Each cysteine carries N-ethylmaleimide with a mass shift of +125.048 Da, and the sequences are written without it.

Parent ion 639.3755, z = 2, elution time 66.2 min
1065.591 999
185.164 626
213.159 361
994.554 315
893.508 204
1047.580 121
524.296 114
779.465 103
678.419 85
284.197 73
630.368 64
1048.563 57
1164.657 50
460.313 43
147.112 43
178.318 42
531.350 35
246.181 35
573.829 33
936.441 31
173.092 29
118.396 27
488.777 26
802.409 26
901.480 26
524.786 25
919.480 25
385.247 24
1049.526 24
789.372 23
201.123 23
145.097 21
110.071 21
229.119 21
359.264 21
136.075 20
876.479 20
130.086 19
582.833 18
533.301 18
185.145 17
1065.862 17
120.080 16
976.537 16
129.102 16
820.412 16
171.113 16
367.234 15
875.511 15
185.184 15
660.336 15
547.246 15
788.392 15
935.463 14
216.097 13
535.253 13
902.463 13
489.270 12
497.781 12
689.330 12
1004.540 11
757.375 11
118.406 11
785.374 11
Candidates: {"LVATNTFATLVK": "confident, 99%"}
PTMs: none
Monoisotopic mass: 1276.7391 Da
Error: -2.1 ppm
Matched intensity: 89%
Cleavages seen: 11 of 11
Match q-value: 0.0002
Observed mass: 1276.736 Da
Stretches of unproven order: none
Peak annotations:
  120.080 Imm-F
  129.102 y1-H2O+
  130.086 y1-NH3+
  145.097 internal-AT-CO
  147.112 y1+
  171.113 internal-VA
  173.092 internal-AT
  185.164 a2+
  213.159 b2+
  216.097 internal-TN
  246.181 y2+
  284.197 b3+
  359.264 y3+
  367.234 b4-H2O+
  385.247 b4+
  460.313 y4+
  488.777 y9-H2O++
  489.270 y9-NH3++
  497.781 y9++
  524.296 y10-H2O++
  524.786 y10-NH3++
  531.350 y5+
  533.301 y10++
  573.829 y11-H2O++
  582.833 y11++
  630.368 p-H2O++
  678.419 y6+
  779.465 y7+
  876.479 y8-NH3+
  893.508 y8+
  901.480 b9-H2O+
  902.463 b9-NH3+
  919.480 b9+
  976.537 y9-H2O+
  994.554 y9+
  1047.580 y10-H2O+
  1048.563 y10-NH3+
  1065.591 y10+
  1164.657 y11+

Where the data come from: Organisms in this study: Yarrowia lipolytica and Rhodotorula toruloides. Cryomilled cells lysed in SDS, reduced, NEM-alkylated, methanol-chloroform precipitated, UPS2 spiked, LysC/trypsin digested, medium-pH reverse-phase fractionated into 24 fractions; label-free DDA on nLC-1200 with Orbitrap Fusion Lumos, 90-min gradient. Experimental condition: strain: IFO0880; material: cells; method: label-free data-dependent acquisition, Orbitrap Fusion Lumos. The digestion used trypsin. MS/MS fragmentation: HCD.